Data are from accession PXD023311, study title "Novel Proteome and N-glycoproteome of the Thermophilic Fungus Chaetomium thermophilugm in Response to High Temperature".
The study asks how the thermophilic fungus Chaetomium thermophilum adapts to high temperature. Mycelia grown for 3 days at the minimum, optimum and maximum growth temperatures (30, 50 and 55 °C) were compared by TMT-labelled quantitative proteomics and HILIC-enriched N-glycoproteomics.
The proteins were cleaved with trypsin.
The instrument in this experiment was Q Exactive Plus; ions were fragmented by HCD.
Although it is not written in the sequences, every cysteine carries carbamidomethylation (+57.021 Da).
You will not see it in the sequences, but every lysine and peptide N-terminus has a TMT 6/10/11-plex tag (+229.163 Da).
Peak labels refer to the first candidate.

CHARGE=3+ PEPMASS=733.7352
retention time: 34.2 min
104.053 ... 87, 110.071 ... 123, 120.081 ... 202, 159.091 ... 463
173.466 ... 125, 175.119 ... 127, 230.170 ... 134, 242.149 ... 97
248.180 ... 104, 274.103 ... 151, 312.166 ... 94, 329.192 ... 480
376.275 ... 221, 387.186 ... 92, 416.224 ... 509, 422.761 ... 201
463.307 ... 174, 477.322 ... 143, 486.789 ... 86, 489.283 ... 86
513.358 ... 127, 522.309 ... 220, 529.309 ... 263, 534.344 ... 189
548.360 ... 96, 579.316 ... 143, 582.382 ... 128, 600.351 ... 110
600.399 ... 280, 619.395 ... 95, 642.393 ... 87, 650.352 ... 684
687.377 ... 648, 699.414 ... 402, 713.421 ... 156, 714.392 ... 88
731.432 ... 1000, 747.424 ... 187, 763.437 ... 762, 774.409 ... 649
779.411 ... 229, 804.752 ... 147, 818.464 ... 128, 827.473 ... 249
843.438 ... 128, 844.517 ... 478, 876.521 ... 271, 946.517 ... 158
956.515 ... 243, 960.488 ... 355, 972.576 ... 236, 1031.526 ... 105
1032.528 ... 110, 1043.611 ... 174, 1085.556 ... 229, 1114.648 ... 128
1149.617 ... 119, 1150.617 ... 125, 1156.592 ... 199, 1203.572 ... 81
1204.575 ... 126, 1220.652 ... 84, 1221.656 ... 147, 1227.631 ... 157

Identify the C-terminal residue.
R (arginine).

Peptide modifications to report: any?
None to report.

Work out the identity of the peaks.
{"175.119": "y(1) +R", "329.192": "y(3) +PG", "416.224": "y(4) +S", "529.309": "y(5) +L", "642.393": "y(6) +L", "699.414": "y(7) +G", "827.473": "y(8) +Q", "956.515": "y(9) +E", "1085.556": "y(10) +E", "1156.592": "y(11) +A", "1227.631": "y(12) +A", "513.358": "b(3) +VAL", "731.432": "b(5) +SM", "844.517": "b(6) +I", "972.576": "b(7) +Q", "1043.611": "b(8) +A", "1114.648": "b(9) +A", "312.166": "y(3)-NH3", "582.382": "b(4)-H2O", "713.421": "b(5)-H2O", "242.149": "int. IQ", "104.053": "imm(M)", "230.170": "intact tag"}

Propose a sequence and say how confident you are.
VALSMIQAAEEQGLLSPGR
How sure: almost certain, 99%
Close rivals: -
Apparently also in the isolation window: EVAAFAQFGSDLDAATK [z=3] - y(1) 376.275, y(2) 477.322, y(3) 548.360, b(4) 600.351, y(4) 619.395, b(5) 747.424, b(6) 818.464, b(7) 946.517